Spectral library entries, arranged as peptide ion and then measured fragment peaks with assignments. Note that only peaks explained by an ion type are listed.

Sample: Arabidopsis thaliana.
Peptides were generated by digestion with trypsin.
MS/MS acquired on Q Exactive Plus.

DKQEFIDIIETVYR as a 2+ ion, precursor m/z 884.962
```text
• 101.0707   9% imm. Q
• 120.0799   32% imm. F
• 136.0749   18% imm. Y
• 175.1187   23% y1
• 201.1208   7% internal-TV
• 226.1173   53% b2-H2O
• 227.1000   9% b2-NH3
• 244.1269   57% b2
• 258.1061   22% internal-QE
• 338.1779   14% y2
• 354.1736   29% b3-H2O
• 355.1588   9% b3-NH3
• 372.1825   46% b3
• 405.1735   17% internal-QEF
• 437.2475   8% y3
• 483.2154   10% b4-H2O
• 484.2066   7% b4-NH3
• 501.2276   32% b4
• 538.2914   28% y4
• 620.2973   9% a5
• 630.2780   9% b5-H2O
• 648.2925   22% b5
• 667.3336   33% y5
• 733.3790   7% a6
• 744.3553   6% b6-NH3
• 754.4015   8% y12-H2O 2+
• 754.8818   8% y12-NH3 2+
• 761.3826   21% b6
• 780.4232   49% y6
• 827.4539   6% y13 2+
• 875.9552   6% p-H2O 2+
• 876.4142   22% b7
• 893.4934   43% y7
• 989.5009   12% b8
• 1008.5427   100% y8
• 1121.6014   70% y9
• 1268.6937   67% y10
• 1397.7061   58% y11
• 1508.7372   15% y12-NH3
• 1525.7858   27% y12
```
Reliability: confident, 99%

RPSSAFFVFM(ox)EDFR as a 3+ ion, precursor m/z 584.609
```text
• 102.0548   4% imm. E
• 104.0523   3% imm. M
• 120.0796   100% imm. F
• 158.0908   2% y1-NH3
• 175.1181   14% y1
• 185.0918   3% internal-PS
• 219.1478   7% internal-FV-CO
• 247.1431   2% internal-FV
• 322.1857   24% y2
• 437.2142   4% y3
• 471.2619   3% a5
• 499.2629   8% b5
• 566.2448   8% y4
• 618.3373   6% a6
• 646.3220   26% b6
• 649.2870   8% y5-CH4SO
• 713.2835   10% y5
• 765.3976   11% a7
• 793.4026   26% b7
• 796.3563   15% y6-CH4SO
• 860.3439   11% y6
• 892.4573   11% b8
• 895.4220   5% y7-CH4SO
• 959.4310   1% y7
```
Reliability: confident, 99%

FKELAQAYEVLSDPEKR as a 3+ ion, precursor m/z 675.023
```text
• 120.0802   49% imm. F
• 136.0756   59% imm. Y
• 158.0917   61% y1-NH3
• 175.1192   28% y1
• 276.1722   31% b2
• 303.2158   28% y2
• 405.2157   18% b3
• 529.3098   100% y4
• 644.3420   17% y5
• 731.3739   65% y6
• 788.4343   16% b7
• 874.4526   16% y15 2+
• 1072.5707   21% y9
• 1080.5439   18% b9
• 1162.5753   14% b10-NH3
• 1235.6350   15% y10
```
Reliability: confident, 99%

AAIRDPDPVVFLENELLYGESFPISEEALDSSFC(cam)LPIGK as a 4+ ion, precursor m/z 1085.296
```text
• 120.0812   18% imm. F
• 129.1024   8% y1-H2O
• 136.0754   6% imm. Y
• 147.1118   8% y1
• 169.1330   4% internal-PV-CO
• 183.1488   17% internal-PI-CO
• 186.1239   6% y2-H2O
• 197.1268   2% internal-PV
• 204.1341   43% y2
• 211.1429   7% internal-PI
• 216.0977   2% internal-EN-CO
• 217.0803   4% internal-ES
• 244.0916   6% internal-EN
• 261.1579   5% internal-FL
• 317.2150   5% y3
• 357.1772   7% internal-LEN
• 373.1317   4% internal-ENE
• 390.2001   2% internal-FLE
• 396.2579   4% y4-H2O
• 409.2043   4% internal-PDPV
• 412.2600   4% b4
• 414.2680   100% y4
• 417.1627   2% internal-SEEA
• 427.2174   4% internal-PISE
• 486.2153   6% internal-LENE
• 517.7869   4% b10 2+
• 527.2927   4% b5
• 527.3501   11% y5
• 591.3139   5% b11 2+
• 627.2928   8% internal-PISEEA
• 687.3852   11% y6
• 739.3716   14% b7
• 833.9224   10% b15 2+
• 834.4512   23% y7
• 921.4815   10% y8
• 935.4827   13% b9
• 1008.5176   12% y9
• 1034.5624   21% b10
• 1123.5344   23% y10
• 1181.6399   10% b11
• 1236.6095   10% y11
• 1294.7391   7% b12
• 1307.6888   8% y12
• 1423.7373   5% b13
• 1436.7177   2% y13
• 1652.7684   6% y15
```
Reliability: confident, 99%